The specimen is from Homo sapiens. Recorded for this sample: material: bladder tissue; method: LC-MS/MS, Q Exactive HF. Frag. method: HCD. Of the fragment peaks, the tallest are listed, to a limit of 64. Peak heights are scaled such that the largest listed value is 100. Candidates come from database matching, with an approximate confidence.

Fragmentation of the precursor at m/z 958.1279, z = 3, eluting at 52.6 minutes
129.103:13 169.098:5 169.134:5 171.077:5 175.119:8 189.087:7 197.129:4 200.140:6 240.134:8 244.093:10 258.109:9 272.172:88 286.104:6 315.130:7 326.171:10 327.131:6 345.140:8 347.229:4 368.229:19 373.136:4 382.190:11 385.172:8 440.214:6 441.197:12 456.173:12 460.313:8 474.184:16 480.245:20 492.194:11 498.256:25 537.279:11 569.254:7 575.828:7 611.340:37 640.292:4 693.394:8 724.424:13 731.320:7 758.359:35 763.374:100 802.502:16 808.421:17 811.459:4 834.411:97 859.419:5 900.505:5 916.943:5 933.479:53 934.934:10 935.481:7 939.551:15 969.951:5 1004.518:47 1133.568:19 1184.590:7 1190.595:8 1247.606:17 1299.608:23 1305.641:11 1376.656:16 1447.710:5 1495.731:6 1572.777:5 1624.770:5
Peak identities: y1 at 175.119, y4 at 537.279, y6 at 763.374, y6^2 at 382.190, y7 at 834.411, y8 at 933.479, y9 at 1004.518, y10 at 1133.568, y11 at 1247.606, y12 at 1376.656, y14 at 1572.777, y22^2 at 1190.595, b2 at 189.087, b5 at 492.194, b8 at 731.320, b9 at 859.419, b12 at 1184.590, b13 at 1299.608, b15 at 1495.731, b16 at 1624.770, b19^2 at 969.951, b2-18 at 171.077, b3-18 at 258.109, b4-18 at 345.140, b5-18 at 474.184, int(PA) at 169.098, int(PV-28) at 169.134, int(PV) at 197.129, int(AK) at 200.140, int(PAA) at 240.134, int(EN) at 244.093, int(NEA) at 315.130, int(PEV) at 326.171, int(PAAK) at 368.229, int(ENE) at 373.136, int(SEPA) at 385.172, int(PVEN) at 440.214, int(PEVD) at 441.197, int(PVENE) at 569.254, int(PVENEA) at 640.292
Hits:
#1 STSSEPAAKPEVDPVENEAVAPEFTNR with an M+1 precursor - 0.90
Modifications: none; Elemental formula: C122H191N33O47; Calculated mass: 2870.3570 Da; Share of listed intensity explained: 62%; Bond coverage: 15 of 26; Protein's organism: Homo sapiens; Precursor neutral mass: 2871.362 Da (M+1 peak)